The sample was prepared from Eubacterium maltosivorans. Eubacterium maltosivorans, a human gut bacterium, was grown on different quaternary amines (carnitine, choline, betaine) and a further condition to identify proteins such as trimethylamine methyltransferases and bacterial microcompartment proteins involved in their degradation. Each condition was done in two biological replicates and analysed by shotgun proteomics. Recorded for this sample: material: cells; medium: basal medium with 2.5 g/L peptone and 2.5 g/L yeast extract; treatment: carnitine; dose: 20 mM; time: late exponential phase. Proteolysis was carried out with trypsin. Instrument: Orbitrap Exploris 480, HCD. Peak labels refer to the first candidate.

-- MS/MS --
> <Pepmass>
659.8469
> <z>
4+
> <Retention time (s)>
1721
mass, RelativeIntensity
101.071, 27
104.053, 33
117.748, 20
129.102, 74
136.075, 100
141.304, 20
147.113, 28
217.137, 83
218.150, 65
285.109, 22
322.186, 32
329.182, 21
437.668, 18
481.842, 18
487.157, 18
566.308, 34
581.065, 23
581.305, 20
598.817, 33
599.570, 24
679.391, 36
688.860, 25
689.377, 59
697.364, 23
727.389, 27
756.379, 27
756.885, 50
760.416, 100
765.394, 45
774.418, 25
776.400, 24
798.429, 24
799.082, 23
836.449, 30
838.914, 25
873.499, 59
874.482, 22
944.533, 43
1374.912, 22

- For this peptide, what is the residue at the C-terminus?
  K = lysine.

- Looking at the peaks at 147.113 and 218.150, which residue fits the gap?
  gap=71.037; residue=alanine (A); residue mass=71.037

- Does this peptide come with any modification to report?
  Nope.

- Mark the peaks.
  {"y1": 147.113, "y2": 218.150, "y6": 689.377, "y7": 760.416, "y8": 873.499, "y9": 944.533, "y13 2+": 697.364, "y15 2+": 776.400, "y21 3+": 774.418, "y22 4+": 598.817, "b5": 566.308, "b6": 679.391, "b14 2+": 765.394, "y1-H2O": 129.102, "y3-H2O": 329.182, "y13-NH3 2+": 688.860, "b14-H2O 2+": 756.379, "b14-NH3 2+": 756.885, "a2": 217.137, "internal LAH": 322.186, "imm(Q)": 101.071, "imm(M)": 104.053, "imm(Y)": 136.075}

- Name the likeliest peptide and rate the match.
  MLAHLLKYDSAQGTYALADKVEAK (confidence 99%)